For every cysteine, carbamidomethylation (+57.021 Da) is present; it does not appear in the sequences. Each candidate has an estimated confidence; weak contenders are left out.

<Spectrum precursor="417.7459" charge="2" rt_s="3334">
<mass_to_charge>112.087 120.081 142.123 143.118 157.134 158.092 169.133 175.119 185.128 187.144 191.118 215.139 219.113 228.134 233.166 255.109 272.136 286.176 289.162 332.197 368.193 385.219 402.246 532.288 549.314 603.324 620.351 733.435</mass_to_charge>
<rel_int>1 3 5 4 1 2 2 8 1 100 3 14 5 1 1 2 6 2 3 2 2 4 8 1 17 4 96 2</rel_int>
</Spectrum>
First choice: TIAFLNR 99%
PTMs: none
Formula: C38H63N11O10
Monoisotopic mass: 833.4759 Da
Bond coverage: 6 of 6
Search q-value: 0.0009
Observed mass: 833.477 Da
Fragment ions: 112.087 [imm R-NH3] | 120.081 [imm F] | 157.134 [int(IA-CO)] | 158.092 [y1-NH3] | 175.119 [y1] | 185.128 [int(IA)] | 187.144 [a2] | 191.118 [int(AF-CO)] | 215.139 [b2] | 219.113 [int(AF)] | 228.134 [int(LN)] | 272.136 [y2-NH3] | 286.176 [b3] | 289.162 [y2] | 332.197 [int(IAF)] | 385.219 [y3-NH3] | 402.246 [y3] | 532.288 [y4-NH3] | 549.314 [y4] | 603.324 [y5-NH3] | 620.351 [y5] | 733.435 [y6]

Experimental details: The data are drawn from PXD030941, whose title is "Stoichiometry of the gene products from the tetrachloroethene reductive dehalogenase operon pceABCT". Material from Dehalobacter restrictus was analysed. Proteolytic enzyme: trypsin. Fragment spectra were generated by HCD and measured on Orbitrap Exploris 480.